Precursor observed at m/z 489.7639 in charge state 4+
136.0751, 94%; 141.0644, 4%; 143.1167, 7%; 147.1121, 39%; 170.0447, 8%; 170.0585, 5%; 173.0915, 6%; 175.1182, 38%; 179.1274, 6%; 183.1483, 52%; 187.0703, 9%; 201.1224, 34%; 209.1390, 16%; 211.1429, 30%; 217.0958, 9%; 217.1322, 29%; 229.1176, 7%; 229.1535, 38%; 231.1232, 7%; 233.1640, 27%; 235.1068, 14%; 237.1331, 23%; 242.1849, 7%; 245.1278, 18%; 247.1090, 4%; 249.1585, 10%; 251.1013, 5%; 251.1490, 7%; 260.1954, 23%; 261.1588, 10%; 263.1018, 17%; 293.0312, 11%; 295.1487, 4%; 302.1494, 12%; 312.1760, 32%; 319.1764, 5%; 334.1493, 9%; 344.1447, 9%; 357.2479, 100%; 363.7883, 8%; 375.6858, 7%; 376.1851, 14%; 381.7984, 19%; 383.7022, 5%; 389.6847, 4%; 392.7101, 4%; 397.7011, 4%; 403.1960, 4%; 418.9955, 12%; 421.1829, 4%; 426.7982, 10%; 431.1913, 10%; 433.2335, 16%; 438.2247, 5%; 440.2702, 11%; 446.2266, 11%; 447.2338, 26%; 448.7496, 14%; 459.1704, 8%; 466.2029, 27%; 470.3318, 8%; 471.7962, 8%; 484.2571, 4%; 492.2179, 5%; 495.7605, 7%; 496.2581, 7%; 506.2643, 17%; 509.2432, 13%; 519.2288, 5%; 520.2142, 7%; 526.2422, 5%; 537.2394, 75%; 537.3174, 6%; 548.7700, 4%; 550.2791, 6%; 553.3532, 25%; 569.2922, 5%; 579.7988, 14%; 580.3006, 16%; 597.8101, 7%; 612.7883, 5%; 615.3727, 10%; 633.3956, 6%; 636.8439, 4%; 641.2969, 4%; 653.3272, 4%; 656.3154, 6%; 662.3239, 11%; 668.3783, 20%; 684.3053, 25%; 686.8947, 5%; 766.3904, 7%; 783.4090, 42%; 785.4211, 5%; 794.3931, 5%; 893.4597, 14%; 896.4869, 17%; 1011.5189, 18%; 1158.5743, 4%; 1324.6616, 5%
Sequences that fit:
  YDKHHLVPFGEYIPLK (0.99)
Theoretical neutral mass: 1955.0305 Da | Error: -2.1 ppm | Intensity explained: 28% | Organism: Nitrospira moscoviensis | Order taken from the database: Y1-L6
Labelled peaks:
357.2479: y3
136.0751: immonium Y
147.1121: y1
447.2338: b7(2+)
260.1954: y2
893.4597: b7
302.1494: internal PFG
662.3239: b11(2+)
431.1913: internal PFGE
470.3318: y4
496.2581: b8(2+) iso1
597.8101: b10(2+)
242.1849: y2-H2O
495.7605: b8(2+)
633.3956: y5
179.1274: y3(2+)
251.1013: a2
569.2922: b9(2+)
438.2247: b7-H2O(2+)
526.2422: b4-H2O
794.3931: b6
397.7011: b6(2+)
653.3272: b11-H2O(2+)
Probable second peptide in the scan: HVDNAFLFDIDDLKHR, charge 4, m/z 489.50; its peaks: y1 175.1182, b2 237.1331, y2 312.1760, y3 440.2702, b4 466.2029, b5 537.2394, y4 553.3532, y5 668.3783, b6 684.3053, y6 783.4090, y7 896.4869, y8 1011.5189

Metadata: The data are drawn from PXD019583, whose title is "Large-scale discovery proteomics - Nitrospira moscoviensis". The biological source of the sample is Nitrospira moscoviensis. Sample details: run type: fraction series; strain: M-1; genome: NZ_CP011801.1; material: cells; medium: NOB mineral salts medium with nitrite; setting: membrane bioreactor, steady state; extract: soluble protein fraction, high pH reversed-phase fractionated; fraction: high pH fraction 6. The protease here was trypsin. These spectra were measured on Q Exactive.